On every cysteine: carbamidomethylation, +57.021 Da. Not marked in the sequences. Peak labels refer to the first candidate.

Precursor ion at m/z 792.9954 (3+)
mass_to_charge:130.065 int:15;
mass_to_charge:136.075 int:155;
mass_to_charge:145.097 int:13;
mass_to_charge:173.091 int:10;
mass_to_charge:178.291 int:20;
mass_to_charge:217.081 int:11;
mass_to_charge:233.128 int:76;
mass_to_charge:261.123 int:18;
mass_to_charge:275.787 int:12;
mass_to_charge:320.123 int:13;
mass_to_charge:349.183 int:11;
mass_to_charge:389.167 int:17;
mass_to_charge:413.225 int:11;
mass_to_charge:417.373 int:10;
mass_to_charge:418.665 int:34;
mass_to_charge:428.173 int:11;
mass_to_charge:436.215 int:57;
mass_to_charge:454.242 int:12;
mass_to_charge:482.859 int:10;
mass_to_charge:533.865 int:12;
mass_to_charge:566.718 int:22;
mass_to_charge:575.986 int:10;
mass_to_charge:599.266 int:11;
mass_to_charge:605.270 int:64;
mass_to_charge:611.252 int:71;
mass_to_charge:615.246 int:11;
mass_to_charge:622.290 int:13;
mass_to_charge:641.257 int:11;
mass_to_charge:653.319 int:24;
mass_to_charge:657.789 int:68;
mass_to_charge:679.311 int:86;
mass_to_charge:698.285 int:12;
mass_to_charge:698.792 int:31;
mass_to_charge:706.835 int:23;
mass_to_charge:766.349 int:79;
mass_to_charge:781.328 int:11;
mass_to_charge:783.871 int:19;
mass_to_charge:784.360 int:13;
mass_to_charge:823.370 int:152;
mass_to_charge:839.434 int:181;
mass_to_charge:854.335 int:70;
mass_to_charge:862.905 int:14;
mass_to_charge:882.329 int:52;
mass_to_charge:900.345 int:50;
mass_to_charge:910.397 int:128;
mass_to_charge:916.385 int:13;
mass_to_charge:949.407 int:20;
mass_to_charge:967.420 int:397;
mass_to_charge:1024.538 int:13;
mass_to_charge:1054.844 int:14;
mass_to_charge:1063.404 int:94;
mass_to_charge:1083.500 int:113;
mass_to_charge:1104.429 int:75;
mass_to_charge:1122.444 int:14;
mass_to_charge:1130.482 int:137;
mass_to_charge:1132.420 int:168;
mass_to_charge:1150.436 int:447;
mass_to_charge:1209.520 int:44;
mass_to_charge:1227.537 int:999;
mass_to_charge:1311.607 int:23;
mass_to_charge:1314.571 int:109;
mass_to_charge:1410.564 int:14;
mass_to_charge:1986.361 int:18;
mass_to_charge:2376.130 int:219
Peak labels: immonium Y (136.075); int. PY-28 (233.128); int. PY (261.123); y3 (349.183); y4 (436.215); b12-18^2+ (566.718); y5-17 (605.270); b7 (611.252); b13-18^2+ (615.246); y5 (622.290); y13^2+ (657.789); y6 (679.311); b8 (698.285); y7 (766.349); y8 (823.370); b10-18 (882.329); b10 (900.345); y9 (910.397); y10-18 (949.407); y10 (967.420); b11 (1063.404); a12 (1122.444); y11 (1130.482); b12-18 (1132.420); b12 (1150.436); y12-18 (1209.520); y12 (1227.537); y13 (1314.571); b14 (1410.564)
Candidates:
  HGSGSGQSS[+27.9949]SYSPYGSGSGWSSSR (45%)
  HGSGSGQSSS[+27.9949]YSPYGSGSGWSSSR (45%)
Protein's organism: Homo sapiens
Neutral mass: 2375.964 Da

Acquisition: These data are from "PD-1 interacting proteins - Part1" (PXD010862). The biological source of the sample is Mus musculus. The study identifies proteins interacting with the coinhibitory receptor PD-1 in primary mouse CD4+ effector T cells by affinity purification of endogenously Twin-Strep-tagged PD-1 followed by mass spectrometry. Cells from PD-1-OST knock-in mice and from wild-type control mice were left unstimulated or treated with pervanadate for 2, 5 or 15 min, in three independent biological replicates. Short-term expanded CD4+ T cells were lysed in n-dodecyl-β-maltoside buffer. Affinity purification was on Strep-Tactin beads with D-biotin elution, then tryptic digestion. Analysis was on an Orbitrap Fusion Lumos using DDA HCD for the spectral library and SWATH-MS for quantification. Recorded for this sample: material: CD4+ effector T cells; extract: Strep-Tactin affinity purification of PD-1 complexes. The peptides result from digestion with trypsin. Instrument for these spectra: Orbitrap Fusion Lumos. Fragment peaks have been charge-reduced to 1+ wherever their charge could be determined.